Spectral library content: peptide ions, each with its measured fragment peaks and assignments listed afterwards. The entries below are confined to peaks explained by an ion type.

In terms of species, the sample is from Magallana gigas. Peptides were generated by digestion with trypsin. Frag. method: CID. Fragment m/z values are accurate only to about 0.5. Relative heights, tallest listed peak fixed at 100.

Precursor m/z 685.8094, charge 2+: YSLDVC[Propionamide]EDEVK
1224.48, 6 b10
1121.46, 12 y9 isotope
1120.49, 28 y9
1008.37, 19 y8 isotope
1007.39, 44 y8
996.42, 7 b8
893.39, 16 y7 isotope
892.42, 50 y7
794.38, 34 y6 isotope
793.35, 100 y6
676.51, 58 precursor-H2O 2+
619.32, 19 y5
578.25, 18 b5
561.23, 20 y9 2+ or b5-NH3
550.33, 11 a5
490.29, 9 y4
479.22, 21 b4
473.31, 7 y4-NH3
346.25, 10 b3-H2O
251.14, 8 b2
Confidence: highly likely